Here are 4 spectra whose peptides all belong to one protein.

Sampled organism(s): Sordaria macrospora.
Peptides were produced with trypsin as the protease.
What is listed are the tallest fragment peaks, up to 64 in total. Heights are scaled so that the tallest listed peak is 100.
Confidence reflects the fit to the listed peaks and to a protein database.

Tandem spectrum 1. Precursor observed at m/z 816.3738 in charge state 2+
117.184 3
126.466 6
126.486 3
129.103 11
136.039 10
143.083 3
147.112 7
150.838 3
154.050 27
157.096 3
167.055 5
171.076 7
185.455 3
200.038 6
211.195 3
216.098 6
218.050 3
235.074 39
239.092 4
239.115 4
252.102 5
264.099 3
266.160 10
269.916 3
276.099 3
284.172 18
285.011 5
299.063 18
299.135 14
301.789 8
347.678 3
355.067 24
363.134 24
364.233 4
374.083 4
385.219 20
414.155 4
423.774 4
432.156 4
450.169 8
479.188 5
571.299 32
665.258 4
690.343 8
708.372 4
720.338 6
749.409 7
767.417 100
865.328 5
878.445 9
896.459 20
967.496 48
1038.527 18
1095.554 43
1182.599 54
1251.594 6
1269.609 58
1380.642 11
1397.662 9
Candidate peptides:
1) SM[Oxidation]QSSGAAEPVWTHK (strong)
Fragment matches:
y1 +K: 147.11
y2 +H: 284.17
y3 +T: 385.22
y4 +W: 571.30
y6 +PV: 767.42
y7 +E: 896.46
y8 +A: 967.50
y9 +A: 1038.53
y10 +G: 1095.55
y11 +S: 1182.60
y12 +S: 1269.61
y13 +Q: 1397.66
b2 +SM[Oxidation]: 235.07
b3 +Q: 363.13
b4 +S: 450.17
b7 +SGA: 665.26
b9 +AE: 865.33
y1-H2O: 129.10
y2-H2O: 266.16
y6-H2O: 749.41
y7-H2O: 878.45
y12-H2O: 1251.59
y13-NH3: 1380.64
y13-H2O^2: 690.34
b2-CH4SO: 171.08
b3-CH4SO: 299.14
b4-H2O: 432.16
AA internal: 143.08
QS internal: 216.10
TH internal: 239.12
M[Oxidation]Q internal: 276.10

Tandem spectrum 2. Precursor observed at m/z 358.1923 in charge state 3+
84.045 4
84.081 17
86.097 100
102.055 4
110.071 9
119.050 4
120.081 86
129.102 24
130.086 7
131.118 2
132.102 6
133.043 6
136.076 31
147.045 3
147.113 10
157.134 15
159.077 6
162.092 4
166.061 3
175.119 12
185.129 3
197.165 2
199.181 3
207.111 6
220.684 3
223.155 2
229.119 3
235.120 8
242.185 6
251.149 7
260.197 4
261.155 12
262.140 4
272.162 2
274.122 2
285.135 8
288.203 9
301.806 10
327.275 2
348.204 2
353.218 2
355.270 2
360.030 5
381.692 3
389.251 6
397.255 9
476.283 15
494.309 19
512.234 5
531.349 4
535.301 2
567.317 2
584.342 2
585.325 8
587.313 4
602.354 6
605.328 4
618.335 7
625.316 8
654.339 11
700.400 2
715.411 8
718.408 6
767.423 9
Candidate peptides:
1) FSALC[Carbamidomethyl]PHLK (very strong)
Fragment matches:
y1 +K: 147.11
y2 +L: 260.20
y3 +H: 397.26
y4 +P: 494.31
y5 +C[Carbamidomethyl]: 654.34
y6 +L: 767.42
y1-H2O: 129.10
y1-NH3: 130.09
y2-H2O: 242.19
a2: 207.11
AL-CO internal: 157.13
SA internal: 159.08
AL internal: 185.13
HL-CO internal: 223.16
PH internal: 235.12
HL internal: 251.15
SAL internal: 272.16
LC[Carbamidomethyl] internal: 274.12
PHL internal: 348.20
immonium K-NH3: 84.08
immonium L/I: 86.10
immonium H: 110.07
immonium F: 120.08
immonium C(cam): 133.04

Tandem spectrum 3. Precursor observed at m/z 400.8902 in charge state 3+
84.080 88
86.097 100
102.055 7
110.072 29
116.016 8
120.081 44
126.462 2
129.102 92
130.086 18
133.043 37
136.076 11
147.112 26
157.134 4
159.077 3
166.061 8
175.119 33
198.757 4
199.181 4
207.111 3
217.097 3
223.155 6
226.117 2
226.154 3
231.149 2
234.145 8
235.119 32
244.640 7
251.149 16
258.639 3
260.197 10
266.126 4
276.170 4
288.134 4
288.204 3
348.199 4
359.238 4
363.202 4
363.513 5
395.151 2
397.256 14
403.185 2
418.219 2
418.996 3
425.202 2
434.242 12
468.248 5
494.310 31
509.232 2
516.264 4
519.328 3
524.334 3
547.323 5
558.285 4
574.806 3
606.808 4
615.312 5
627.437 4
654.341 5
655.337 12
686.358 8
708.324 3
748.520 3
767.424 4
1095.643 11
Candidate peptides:
1) KFSALC[Carbamidomethyl]PHLK (very strong)
Fragment matches:
y1 +K: 147.11
y2 +L: 260.20
y3 +H: 397.26
y4 +P: 494.31
y5 +C[Carbamidomethyl]: 654.34
y6 +L: 767.42
b2 +KF: 276.17
b3 +S: 363.20
b4 +A: 434.24
b5 +L: 547.32
y1-H2O: 129.10
y1-NH3: 130.09
a5: 519.33
C[Carbamidomethyl]PH internal: 395.15
immonium K-NH3: 84.08
immonium L/I: 86.10
immonium H: 110.07
immonium F: 120.08
immonium C(cam): 133.04

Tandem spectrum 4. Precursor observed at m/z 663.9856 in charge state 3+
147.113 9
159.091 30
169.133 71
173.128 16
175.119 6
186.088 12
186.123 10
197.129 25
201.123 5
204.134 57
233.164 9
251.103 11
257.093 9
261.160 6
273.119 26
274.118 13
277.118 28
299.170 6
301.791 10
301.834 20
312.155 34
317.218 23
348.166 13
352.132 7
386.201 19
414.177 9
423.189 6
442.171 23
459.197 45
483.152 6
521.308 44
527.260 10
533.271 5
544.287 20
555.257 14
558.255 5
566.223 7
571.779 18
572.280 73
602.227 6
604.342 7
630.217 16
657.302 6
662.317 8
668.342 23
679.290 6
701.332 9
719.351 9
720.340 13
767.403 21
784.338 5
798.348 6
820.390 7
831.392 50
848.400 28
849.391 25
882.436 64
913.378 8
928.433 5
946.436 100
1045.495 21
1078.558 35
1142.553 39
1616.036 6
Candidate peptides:
1) WSGQIFEPVDYM[Oxidation]GFIGK (very strong)
Fragment matches:
y1 +K: 147.11
y2 +G: 204.13
y3 +I: 317.22
y5 +GF: 521.31
y5^2: 261.16
y6 +M[Oxidation]: 668.34
y8 +DY: 946.44
y9 +V: 1045.50
y10 +P: 1142.55
y10^2: 571.78
b2 +WS: 274.12
b4 +GQ: 459.20
b5 +I: 572.28
b6 +F: 719.35
b7 +E: 848.40
y2-H2O: 186.12
y6-CH4SO: 604.34
y7-CH4SO: 767.40
y8-CH4SO: 882.44
y10-CH4SO: 1078.56
b4-NH3: 442.17
b5-NH3: 555.26
b6-H2O: 701.33
a5: 544.29
PV-CO internal: 169.13
GQ internal: 186.09
PV internal: 197.13
SGQ internal: 273.12
FE internal: 277.12
GQI internal: 299.17
PVD internal: 312.16
M[Oxidation]GF internal: 352.13
SGQI internal: 386.20
DYM[Oxidation]G internal: 483.15
immonium W: 159.09

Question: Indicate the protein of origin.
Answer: Rieske domain-containing protein (SMACR_07575, A0A8S8ZZE5).

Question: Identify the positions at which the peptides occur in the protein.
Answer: SMQSSGAAEPVWTHK (100-114), WSGQIFEPVDYMGFIGK (452-468), KFSALCPHLK (580-589), FSALCPHLK (581-589).

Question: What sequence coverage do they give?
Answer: The peptides include 42 of the 641 residues of the protein (7%).